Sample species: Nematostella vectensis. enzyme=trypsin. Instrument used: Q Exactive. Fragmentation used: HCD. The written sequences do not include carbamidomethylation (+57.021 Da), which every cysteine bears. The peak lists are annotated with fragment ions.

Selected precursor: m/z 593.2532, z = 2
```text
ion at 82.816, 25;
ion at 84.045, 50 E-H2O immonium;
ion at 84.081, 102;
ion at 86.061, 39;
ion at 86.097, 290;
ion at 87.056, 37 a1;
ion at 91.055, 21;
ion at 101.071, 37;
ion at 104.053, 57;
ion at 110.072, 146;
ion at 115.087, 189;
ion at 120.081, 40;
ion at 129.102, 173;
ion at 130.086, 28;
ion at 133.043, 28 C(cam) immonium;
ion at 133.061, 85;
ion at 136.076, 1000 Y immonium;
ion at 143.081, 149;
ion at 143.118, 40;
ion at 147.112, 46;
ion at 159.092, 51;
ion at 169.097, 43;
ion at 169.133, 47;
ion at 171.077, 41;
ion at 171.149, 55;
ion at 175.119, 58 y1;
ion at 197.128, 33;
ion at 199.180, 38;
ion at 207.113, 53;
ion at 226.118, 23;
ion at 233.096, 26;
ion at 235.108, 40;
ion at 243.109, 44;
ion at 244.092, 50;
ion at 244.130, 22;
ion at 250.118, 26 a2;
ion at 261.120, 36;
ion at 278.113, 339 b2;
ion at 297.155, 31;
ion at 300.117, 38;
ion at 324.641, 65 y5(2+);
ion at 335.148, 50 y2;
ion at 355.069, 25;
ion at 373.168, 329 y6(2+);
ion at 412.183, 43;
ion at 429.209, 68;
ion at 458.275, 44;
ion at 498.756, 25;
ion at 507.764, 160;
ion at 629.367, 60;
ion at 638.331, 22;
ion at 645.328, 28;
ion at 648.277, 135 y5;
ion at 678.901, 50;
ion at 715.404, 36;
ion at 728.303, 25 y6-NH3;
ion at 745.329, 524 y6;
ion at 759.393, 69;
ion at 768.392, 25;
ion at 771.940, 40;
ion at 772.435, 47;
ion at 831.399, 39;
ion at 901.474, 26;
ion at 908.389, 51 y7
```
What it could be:
  (+43.01)-AYYPPSECR | highly likely, 85%
  other | less likely, 15%
Modifications: carbamylation on the N-terminus; Chemical formula: C51H72N14O17S; Theoretical neutral mass: 1184.4921 Da; Precursor mass error: -0.2 ppm; Share of listed intensity explained: 48%; Bond coverage: 5 of 8; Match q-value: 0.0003; Order taken from the database: A1-Y2, P5-E7